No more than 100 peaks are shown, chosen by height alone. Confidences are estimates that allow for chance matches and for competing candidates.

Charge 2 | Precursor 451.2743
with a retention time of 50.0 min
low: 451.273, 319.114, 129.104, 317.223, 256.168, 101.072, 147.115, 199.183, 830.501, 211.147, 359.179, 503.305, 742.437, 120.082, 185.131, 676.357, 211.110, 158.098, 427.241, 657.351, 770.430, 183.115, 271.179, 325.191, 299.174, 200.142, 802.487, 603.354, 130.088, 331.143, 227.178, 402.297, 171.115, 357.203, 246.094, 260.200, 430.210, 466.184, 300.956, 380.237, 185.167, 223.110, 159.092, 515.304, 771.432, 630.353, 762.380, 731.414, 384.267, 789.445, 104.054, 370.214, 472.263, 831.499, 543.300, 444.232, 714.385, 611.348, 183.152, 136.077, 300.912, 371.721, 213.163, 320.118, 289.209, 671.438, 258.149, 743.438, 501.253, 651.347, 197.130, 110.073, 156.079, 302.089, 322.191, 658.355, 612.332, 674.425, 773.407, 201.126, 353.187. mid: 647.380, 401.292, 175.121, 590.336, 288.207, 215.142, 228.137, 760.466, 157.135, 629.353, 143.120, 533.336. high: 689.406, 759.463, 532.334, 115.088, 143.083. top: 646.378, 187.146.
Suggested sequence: AALNMILR, 0.99
Mods: none; Elemental formula: C39H72N12O10S; Theoretical neutral mass: 900.5215 Da; Precursor mass error: +13.9 ppm; Share of listed intensity explained: 59%; Bond coverage: 7 of 7; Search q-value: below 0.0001; Precursor neutral mass: 900.534 Da
Labelled peaks: imm. M 104.054; a2 115.088; b2 143.083; internal AL-CO 157.135; y1 175.121; internal AL 185.131; internal IL-CO 199.183; internal LN-CO 200.142; internal IL 227.178; internal LN 228.137; internal NM 246.094; b3 256.168; y2-NH3 271.179; y2 288.207; y2 isotope 289.209; internal ALN 299.174; b4-NH3 353.187; internal LNM 359.179; b4 370.214; y6-NH3++ 371.721; y6++ 380.237; y3-NH3 384.267; y3 401.292; y3 isotope 402.297; precursor++ 451.273; internal LNMI 472.263; b5 501.253; y4-NH3 515.304; y4 532.334; y4 isotope 533.336; y5-NH3 629.353; y5-NH3 isotope 630.353; y5 646.378; y5 isotope 647.380; y6-NH3 742.437; y6-NH3 isotope 743.438; y6 759.463; y6 isotope 760.466; y7 830.501; y7 isotope 831.499

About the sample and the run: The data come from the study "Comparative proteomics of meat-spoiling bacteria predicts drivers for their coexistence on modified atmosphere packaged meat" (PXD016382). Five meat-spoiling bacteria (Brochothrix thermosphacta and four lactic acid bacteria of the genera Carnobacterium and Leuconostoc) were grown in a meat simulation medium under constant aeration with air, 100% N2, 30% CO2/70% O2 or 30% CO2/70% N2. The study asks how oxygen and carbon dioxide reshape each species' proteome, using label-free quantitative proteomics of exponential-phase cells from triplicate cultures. Experimental condition: material: bacterial cells; medium: meat simulation medium; time: exponential growth phase. Protease for the digest: trypsin. Instrument and fragmentation method: Q Exactive HF-X, HCD.